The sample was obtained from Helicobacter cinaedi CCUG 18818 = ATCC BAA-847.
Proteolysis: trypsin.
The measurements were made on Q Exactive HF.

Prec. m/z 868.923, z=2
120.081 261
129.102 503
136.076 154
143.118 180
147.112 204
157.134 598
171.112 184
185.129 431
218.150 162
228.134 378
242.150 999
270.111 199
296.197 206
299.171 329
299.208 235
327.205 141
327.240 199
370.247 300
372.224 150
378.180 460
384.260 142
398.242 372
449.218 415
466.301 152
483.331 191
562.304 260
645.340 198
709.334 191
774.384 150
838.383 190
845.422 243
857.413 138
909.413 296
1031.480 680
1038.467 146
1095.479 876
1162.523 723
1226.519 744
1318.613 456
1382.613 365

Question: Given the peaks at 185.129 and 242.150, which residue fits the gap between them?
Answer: A gap of 57.021 fits glycine (G), residue mass 57.021.

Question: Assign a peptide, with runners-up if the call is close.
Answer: AIGLGVMGEAEM(ox)LAC(cam)AK
Confidence: 99%

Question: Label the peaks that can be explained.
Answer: 129.102 is y1-H2O | 143.118 is IG-CO internal | 147.112 is y1 | 157.134 is a2 | 171.112 is IG internal | 185.129 is b2 | 218.150 is y2 | 228.134 is GLG internal | 242.150 is b3 | 327.205 is GLGV internal | 378.180 is y3 | 449.218 is y4 | 562.304 is y5 | 645.340 is y6-CH4SO | 709.334 is y6 | 774.384 is y7-CH4SO | 838.383 is y7 | 845.422 is y8-CH4SO | 909.413 is y8 | 1031.480 is y10-CH4SO | 1038.467 is y9 | 1095.479 is y10 | 1162.523 is y11-CH4SO | 1226.519 is y11 | 1318.613 is y13-CH4SO | 1382.613 is y13

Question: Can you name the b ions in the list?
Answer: b2 and b3.

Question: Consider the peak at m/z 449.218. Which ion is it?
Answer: At m/z 449.218: y4, corresponding to the last 4 residues (ACAK), charge 1+.

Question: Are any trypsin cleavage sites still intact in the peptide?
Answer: None.